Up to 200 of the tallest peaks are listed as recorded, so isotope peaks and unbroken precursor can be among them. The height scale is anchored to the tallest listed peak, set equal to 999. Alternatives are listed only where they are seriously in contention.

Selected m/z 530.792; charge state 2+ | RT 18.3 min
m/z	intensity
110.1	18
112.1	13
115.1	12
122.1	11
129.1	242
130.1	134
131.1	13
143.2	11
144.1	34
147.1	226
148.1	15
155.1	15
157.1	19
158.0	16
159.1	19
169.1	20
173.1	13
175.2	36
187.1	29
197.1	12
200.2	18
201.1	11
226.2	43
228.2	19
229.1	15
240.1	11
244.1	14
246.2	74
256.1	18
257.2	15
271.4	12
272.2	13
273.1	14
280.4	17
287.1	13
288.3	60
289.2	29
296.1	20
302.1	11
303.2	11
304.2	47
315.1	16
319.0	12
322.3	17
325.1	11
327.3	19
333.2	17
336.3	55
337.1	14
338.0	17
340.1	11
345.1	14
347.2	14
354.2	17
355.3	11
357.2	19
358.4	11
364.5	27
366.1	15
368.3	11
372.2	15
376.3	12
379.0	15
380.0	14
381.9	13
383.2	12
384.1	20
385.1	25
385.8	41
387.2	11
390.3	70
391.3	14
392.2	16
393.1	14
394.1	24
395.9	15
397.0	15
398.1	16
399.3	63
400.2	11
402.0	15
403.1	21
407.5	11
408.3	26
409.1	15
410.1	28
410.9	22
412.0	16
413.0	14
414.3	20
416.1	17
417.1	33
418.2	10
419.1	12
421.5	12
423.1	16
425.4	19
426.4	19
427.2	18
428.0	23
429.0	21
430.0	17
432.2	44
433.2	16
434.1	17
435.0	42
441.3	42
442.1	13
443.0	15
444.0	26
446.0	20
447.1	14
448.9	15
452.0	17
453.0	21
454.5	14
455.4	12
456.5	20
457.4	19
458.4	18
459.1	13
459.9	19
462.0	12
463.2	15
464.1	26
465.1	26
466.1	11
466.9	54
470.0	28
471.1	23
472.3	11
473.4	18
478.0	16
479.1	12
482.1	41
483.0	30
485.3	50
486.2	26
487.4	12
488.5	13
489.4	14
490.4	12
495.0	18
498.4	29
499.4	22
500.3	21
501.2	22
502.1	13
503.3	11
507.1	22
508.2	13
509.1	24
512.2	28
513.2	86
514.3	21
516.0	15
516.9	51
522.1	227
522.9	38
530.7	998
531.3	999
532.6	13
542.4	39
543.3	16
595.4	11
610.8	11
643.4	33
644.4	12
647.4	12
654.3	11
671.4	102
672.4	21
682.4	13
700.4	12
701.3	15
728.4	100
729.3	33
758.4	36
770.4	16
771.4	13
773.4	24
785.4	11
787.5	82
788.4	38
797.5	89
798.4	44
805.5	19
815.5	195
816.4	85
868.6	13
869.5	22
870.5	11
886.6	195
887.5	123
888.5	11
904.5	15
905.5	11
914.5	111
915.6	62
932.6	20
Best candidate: RVTGAGEGSVK - 99%
Formula: C43H77N15O16 | Calculated mass: 1059.5673 Da | Intensity explained: 28% | Cleavages seen: 10 of 10 | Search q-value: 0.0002 | Protein match: Uncharacterized protein (Tb04.2L9.800, Q581S8) | Protein's organism: Trypanosoma brucei | Measured neutral mass: 1059.569 Da | Residues whose order the peaks leave open: none
Ion assignments: 147.1 = y1, 246.2 = y2, 333.2 = y3, 390.3 = y4, 647.4 = y7, 805.5 = y9, 904.5 = y10, 453.0 = y10++, 357.2 = b3, 414.3 = b4, 485.3 = b5, 542.4 = b6, 671.4 = b7, 728.4 = b8, 815.5 = b9, 914.5 = b10, 797.5 = b9-H2O, 129.1 = a1, 787.5 = y9-H2O or a9, 886.6 = a10 or y10-H2O, 522.1 = precursor-H2O++, 391.3 = y4 isotope, 543.3 = b6 isotope, 672.4 = b7 isotope, 729.3 = b8 isotope, 816.4 = b9 isotope, 915.6 = b10 isotope

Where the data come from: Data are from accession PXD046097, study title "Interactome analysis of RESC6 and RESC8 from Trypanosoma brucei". The sample was prepared from Trypanosoma brucei. Sample conditions: strain: procyclic form 29-13; material: mitochondrial extract; extract: streptavidin pulldown of biotinylated proteins; genotype: RESC6-TurboID, RESC14 RNAi. The protease used was trypsin. MS/MS on Orbitrap Fusion Lumos, fragmentation by HCD. Expect fragment mass errors of up to 0.5 m/z.